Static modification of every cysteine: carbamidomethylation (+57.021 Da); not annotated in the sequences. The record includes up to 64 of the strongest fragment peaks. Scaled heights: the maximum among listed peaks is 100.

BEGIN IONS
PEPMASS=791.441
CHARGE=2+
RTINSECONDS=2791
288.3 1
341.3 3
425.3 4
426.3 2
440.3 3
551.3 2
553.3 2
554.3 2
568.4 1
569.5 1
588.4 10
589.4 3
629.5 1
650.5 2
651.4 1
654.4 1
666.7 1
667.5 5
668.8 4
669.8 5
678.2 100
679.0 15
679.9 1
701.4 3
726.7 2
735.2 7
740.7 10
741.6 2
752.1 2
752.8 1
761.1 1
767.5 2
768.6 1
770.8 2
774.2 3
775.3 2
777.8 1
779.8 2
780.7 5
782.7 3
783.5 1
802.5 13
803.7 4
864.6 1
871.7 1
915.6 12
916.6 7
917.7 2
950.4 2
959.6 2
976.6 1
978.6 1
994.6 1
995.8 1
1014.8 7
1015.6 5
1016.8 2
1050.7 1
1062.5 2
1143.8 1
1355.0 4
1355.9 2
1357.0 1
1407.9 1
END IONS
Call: INPNEVITLYHLR
Match confidence: very strong, 99%
Mods: none; Elemental formula: C72H116N20O20; Monoisotopic mass: 1580.8675 Da; Source protein: Large ribosomal subunit protein uL15/eL18 domain-containing protein (Tb05.6E7.1030, Q57U68); Position in protein: 189-201; Precursor neutral mass: 1580.867 Da
Ions assigned: 425.3 y3, 588.4 y4, 589.4 y4 iso1, 650.5 b6-NH3, 667.5 b6, 678.2 y11 2+, 701.4 y5, 735.2 y12 2+, 780.7 b7, 782.7 parent-H2O 2+, 802.5 y6, 803.7 y6 iso1, 915.6 y7, 916.6 y7 iso1, 1014.8 y8, 1015.6 y8 iso1, 1355.0 y11, 1355.9 y11 iso1

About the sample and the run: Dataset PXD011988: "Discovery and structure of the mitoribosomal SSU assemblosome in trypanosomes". Species: Trypanosoma brucei brucei TREU927. Conditions of this sample: strain: TREU927; material: affinity-purified mitoribosomal small subunit assembly intermediate. The sample was digested using trypsin. The experiment used LTQ Orbitrap Elite as its mass spectrometer. Fragment masses are of low resolution, good to about 0.5 m/z.